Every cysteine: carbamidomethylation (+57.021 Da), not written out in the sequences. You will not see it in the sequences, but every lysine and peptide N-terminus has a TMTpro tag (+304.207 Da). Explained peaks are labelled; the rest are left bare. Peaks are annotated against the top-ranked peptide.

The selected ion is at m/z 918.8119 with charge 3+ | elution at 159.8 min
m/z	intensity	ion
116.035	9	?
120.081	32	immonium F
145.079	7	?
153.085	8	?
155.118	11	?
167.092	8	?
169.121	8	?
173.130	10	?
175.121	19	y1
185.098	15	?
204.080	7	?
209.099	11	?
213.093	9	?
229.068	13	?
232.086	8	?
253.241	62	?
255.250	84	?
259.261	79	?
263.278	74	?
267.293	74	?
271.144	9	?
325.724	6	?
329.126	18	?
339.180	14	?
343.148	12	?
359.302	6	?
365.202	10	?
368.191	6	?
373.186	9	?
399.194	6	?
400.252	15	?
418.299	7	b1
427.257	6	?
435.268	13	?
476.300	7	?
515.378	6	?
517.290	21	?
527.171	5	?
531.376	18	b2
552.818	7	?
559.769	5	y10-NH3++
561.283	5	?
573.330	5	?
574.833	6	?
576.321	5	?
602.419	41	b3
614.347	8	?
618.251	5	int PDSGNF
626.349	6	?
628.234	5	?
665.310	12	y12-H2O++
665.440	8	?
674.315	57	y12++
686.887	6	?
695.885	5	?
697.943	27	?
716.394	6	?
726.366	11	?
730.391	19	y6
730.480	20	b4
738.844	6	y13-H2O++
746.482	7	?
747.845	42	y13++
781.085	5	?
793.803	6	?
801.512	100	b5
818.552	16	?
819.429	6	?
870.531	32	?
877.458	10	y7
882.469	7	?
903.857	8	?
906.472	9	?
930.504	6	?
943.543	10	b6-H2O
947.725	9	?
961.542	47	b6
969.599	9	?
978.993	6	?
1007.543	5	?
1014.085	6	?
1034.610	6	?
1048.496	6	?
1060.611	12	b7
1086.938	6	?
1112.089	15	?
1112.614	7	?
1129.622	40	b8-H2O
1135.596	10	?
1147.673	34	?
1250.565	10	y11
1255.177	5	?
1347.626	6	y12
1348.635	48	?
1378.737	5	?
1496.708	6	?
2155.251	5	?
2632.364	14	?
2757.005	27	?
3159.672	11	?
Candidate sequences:
#1 LIAQACVSIFPDSGNFNVDNIR: 99%
PTMs: only the fixed ones | Formula: C115[13C]7H193N31[15N]2O37S | Matched intensity: 32% | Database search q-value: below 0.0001 | Precursor neutral mass: 2753.414 Da | Residues the ladder does not order: S8-I9, D12-N15, N17-I21

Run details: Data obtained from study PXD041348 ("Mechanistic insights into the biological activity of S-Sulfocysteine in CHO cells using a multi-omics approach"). The sample was obtained from Cricetulus griseus. Sample details: run type: fraction series; strain: CHO-K1 GS; material: cells; extract: tryptic peptides, high pH reversed-phase fraction; fraction: fraction 4. Enzyme: trypsin. Measurements were performed with timsTOF Pro as the instrument.